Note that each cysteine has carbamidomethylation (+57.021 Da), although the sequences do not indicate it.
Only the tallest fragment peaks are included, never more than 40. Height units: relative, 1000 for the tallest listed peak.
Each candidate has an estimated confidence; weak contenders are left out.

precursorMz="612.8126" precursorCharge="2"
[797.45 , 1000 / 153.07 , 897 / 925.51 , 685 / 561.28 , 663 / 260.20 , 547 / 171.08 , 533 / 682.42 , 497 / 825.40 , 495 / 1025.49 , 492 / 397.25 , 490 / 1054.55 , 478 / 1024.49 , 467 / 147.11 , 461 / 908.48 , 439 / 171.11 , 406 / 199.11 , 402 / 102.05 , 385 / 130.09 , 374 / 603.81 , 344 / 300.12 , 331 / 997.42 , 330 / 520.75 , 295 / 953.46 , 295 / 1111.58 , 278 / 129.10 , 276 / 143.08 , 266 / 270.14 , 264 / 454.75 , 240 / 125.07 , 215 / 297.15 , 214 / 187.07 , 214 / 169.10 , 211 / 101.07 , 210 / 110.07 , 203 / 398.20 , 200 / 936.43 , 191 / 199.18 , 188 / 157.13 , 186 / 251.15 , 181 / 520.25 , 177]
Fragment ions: immonium Q at 101.07, immonium E at 102.05, immonium H at 110.07, y1-18 at 129.10, y1-17 at 130.09, a2 at 143.08, y1 at 147.11, b2-18 at 153.07, b2 at 171.08, int(GE) at 187.07, int(IH) at 251.15, y2 at 260.20, b3 at 300.12, y3 at 397.25, y8-17^2 at 454.75, precursor-18^2 at 603.81, y6 at 682.42, y7 at 797.45, y8-17 at 908.48, y8 at 925.51, y9 at 1054.55, y10 at 1111.58
Proposed sequence: (+42.01)-AGEQDATIHLK
How sure: confident
Close rivals: none in contention
Chemical formula: C52H85N15O19
Precursor mass error: -3.2 ppm
Taxon: Homo sapiens
Residues whose order the peaks leave open: A6-I8

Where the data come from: The analysed material came from Homo sapiens. Digestion was done with trypsin. Note that fragmentation was by HCD.